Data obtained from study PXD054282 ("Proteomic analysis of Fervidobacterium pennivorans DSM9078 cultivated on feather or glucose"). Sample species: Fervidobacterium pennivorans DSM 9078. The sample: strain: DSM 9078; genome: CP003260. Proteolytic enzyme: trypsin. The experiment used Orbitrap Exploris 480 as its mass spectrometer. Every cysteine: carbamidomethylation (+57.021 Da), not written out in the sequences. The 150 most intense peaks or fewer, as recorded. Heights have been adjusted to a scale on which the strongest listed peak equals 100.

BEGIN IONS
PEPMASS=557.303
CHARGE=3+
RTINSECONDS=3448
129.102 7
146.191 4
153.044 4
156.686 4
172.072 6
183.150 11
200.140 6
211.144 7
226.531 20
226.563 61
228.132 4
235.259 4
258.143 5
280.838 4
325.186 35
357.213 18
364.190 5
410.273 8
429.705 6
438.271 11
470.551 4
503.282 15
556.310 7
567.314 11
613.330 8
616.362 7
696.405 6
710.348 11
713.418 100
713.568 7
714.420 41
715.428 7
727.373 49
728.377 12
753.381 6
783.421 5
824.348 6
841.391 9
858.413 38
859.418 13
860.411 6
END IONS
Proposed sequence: KAENIGNMVPLNIEK - firm, 99%
Calculated monoisotopic mass: 1668.8869 Da
Intensity explained: 72%
Backbone bonds with an ion: 7 of 14
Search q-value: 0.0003
Taxon: Fervidobacterium pennivorans
Precursor neutral mass: 1668.887 Da
Stretches of unproven order: K1-A2, E3-G6, N12-K15
Fragment ions:
y4 503.282
y5 616.362
y6 713.418
y6^2 357.213
b2 200.140
b6 613.330
b7 727.373
b7^2 364.190
b8 858.413
y1-H2O 129.102
y2-H2O 258.143
b7-NH3 710.348
b8-NH3 841.391
int GN 172.072
int PL-CO 183.150
int PL 211.144
int PLN 325.186
int PLNI 438.271
int PLNIE 567.314
y6 isotope 714.420
y6 2nd isotope 715.428
b7 isotope 728.377
b8 isotope 859.418